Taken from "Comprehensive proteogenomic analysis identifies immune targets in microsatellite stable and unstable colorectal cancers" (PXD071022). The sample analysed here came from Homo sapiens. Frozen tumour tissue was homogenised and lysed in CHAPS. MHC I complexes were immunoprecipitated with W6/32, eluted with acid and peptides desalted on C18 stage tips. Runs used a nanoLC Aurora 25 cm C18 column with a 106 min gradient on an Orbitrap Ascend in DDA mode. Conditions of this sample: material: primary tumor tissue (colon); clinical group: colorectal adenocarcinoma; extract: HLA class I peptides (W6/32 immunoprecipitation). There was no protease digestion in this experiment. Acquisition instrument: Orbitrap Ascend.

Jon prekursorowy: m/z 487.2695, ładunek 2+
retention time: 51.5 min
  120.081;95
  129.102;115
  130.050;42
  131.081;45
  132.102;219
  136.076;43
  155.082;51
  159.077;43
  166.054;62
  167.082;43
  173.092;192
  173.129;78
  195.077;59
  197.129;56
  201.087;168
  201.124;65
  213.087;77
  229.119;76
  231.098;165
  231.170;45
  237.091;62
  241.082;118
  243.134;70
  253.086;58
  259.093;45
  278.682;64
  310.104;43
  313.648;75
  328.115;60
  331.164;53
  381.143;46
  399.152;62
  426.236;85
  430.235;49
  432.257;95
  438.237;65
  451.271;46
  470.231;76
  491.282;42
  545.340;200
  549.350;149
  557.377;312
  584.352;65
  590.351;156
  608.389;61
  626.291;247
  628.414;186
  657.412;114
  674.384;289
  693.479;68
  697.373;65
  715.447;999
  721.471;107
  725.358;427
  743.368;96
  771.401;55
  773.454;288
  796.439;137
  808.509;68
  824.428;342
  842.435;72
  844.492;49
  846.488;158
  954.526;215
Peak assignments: y1+ at 132.102, y2+ at 231.170, y5+ at 557.377, y6+ at 628.414, y7+ at 715.447, y8+ at 844.492, b2+ at 259.093, b7+ at 743.368, b8+ at 842.435, b2-H2O+ at 241.082, b3-H2O+ at 328.115, b4-H2O+ at 399.152, b6-H2O+ at 626.291, b6-H2O++ at 313.648, b7-H2O+ at 725.358, b8-H2O+ at 824.428, a2+ at 231.098, int(SA-CO) at 131.081, int(SA) at 159.077
Shortlist:
- EESAARVVL: 0.99
Modified residues: none
Molecular formula: C41H72N12O15
Precursor mass error: +0.4 ppm
Explained intensity: 46%
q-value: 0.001
From protein: Dual specificity protein phosphatase 5 (DUSP5, Q16690)
Observed mass: 972.524 Da
Order not fixed by the main ion series: A5-V7